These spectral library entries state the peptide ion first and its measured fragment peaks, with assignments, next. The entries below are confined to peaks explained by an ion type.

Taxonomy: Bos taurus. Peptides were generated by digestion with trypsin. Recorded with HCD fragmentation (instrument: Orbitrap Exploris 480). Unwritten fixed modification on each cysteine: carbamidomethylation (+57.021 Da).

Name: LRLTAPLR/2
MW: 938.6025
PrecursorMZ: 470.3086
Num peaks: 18
112.087 103 R-NH3 immonium
158.092 186 y1-NH3
175.119 999 y1
253.166 380 b2-NH3
270.192 112 b2
326.710 80 b6^2
368.230 143 y3-NH3
385.255 172 y3
405.253 86 y7-NH3^2
456.292 107 y4
461.299 75 precursor-H2O^2
461.796 102 precursor-NH3^2
555.361 471 b5
557.340 282 y5
670.424 656 y6
737.502 392 a7
765.498 283 b7
809.499 168 y7-NH3
ID confidence: high, 99%

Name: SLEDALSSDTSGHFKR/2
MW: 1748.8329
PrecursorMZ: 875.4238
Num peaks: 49
110.071 25 H immonium
173.128 360 a2
175.119 159 y1
187.071 22 internal DA
201.123 257 b2
243.133 27 internal LE
245.077 45 internal ED
298.103 37 internal EDA-H2O
300.156 28 internal DAL
303.213 53 y2
316.114 82 internal EDA
330.166 61 b3
358.161 31 internal LED
387.187 39 internal DALS
427.182 56 b4-H2O
429.198 35 internal LEDA
445.192 124 b4
450.281 79 y3
488.235 79 a5
498.219 132 b5-H2O
516.229 210 b5
561.270 77 y10^2
587.341 37 y4
601.319 30 a6
611.302 36 b6-H2O
617.812 78 y11^2
629.315 44 b6
644.367 58 y5
653.331 124 y12^2
701.841 23 y13-H2O^2
710.844 94 y13^2
716.345 27 b7
731.394 91 y6
766.360 52 y14-H2O^2
775.366 122 y14^2
831.911 26 y15^2
832.442 230 y7
866.418 108 precursor-H2O^2
947.470 150 y8
1034.501 413 y9
1103.523 54 y10-H2O
1121.533 999 y10
1217.596 21 y11-NH3
1234.617 383 y11
1300.566 28 b13
1305.654 137 y12
1420.680 165 y13
1549.720 95 y14
1575.729 41 b15
ID confidence: high, 99%

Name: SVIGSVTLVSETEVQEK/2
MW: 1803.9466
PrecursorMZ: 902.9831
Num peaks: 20
129.102 317 y1-H2O
147.113 278 y1
159.113 626 a2
187.108 645 b2
258.144 270 y2-H2O
339.202 202 b4-H2O
387.186 208 y3-NH3
404.214 234 y3
426.233 187 b5-H2O
503.286 234 y4
632.326 155 y5
733.373 269 y6
862.414 195 y7
949.447 999 y8
1048.516 706 y9
1161.601 267 y10
1262.648 744 y11
1361.719 172 y12
1505.770 237 y14
1506.773 242 y14 isotope
ID confidence: high, 99%

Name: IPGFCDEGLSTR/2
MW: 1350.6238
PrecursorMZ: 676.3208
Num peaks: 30
120.081 209 F immonium
127.086 70 internal PG-CO
133.043 45 C(cam) immonium
155.081 261 internal PG
158.092 27 y1-NH3
173.128 37 internal LS-CO
175.119 134 y1
183.149 91 a2
201.123 32 internal LS
211.144 52 b2
268.165 36 b3
276.167 23 y2
302.150 94 internal PGF
363.199 67 y3
462.181 37 internal PGFC
469.207 29 y8^2
476.285 20 y4
533.304 147 y5
542.740 26 y9^2
577.207 88 internal PGFCD
610.772 34 y11-H2O^2
619.777 999 y11^2
662.347 219 y6
777.374 212 y7
848.361 19 a8
876.351 20 b8
937.404 359 y8
1084.472 169 y9
1141.494 571 y10
1238.547 146 y11
ID confidence: high, 99%

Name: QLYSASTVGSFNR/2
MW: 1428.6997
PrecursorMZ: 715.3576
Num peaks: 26
120.081 140 F immonium
136.076 814 Y immonium
173.128 87 internal TV-CO
175.119 258 y1
201.123 117 internal TV
214.155 690 a2
223.107 77 internal YS-CO
224.139 292 b2-H2O
225.123 65 b2-NH3
233.092 117 internal YS-H2O
242.150 258 b2
251.103 67 internal YS
387.202 60 b3-H2O
388.186 79 b3-NH3
405.212 125 b3
475.217 68 b4-NH3
523.262 79 y4
580.283 465 y5
679.354 203 y6
706.353 294 precursor-H2O^2
780.400 298 y7
867.432 639 y8
938.468 365 y9
1025.500 727 y10
1188.564 999 y11
1301.649 87 y12
ID confidence: high, 99%

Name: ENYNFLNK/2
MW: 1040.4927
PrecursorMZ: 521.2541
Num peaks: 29
120.081 186 F immonium
129.102 560 y1-H2O
130.086 175 y1-NH3
136.075 999 Y immonium
147.113 265 y1
216.097 61 a2
226.082 301 b2-H2O
227.066 53 b2-NH3
228.134 47 internal LN
234.123 87 internal NF-CO
243.145 46 y2-H2O
244.093 150 b2
244.129 187 y2-NH3
250.118 63 internal NY-CO
261.156 686 y2
262.119 102 internal NF
278.113 272 internal NY
357.215 26 y3-NH3
374.239 239 y3
375.202 109 internal NFL
389.145 87 b3-H2O
425.182 118 internal YNF
503.187 61 b4-H2O
618.323 105 y5-NH3
635.350 265 y5
650.257 106 b5-H2O
781.386 47 y6-NH3
798.414 191 y6
912.459 37 y7
ID confidence: high, 99%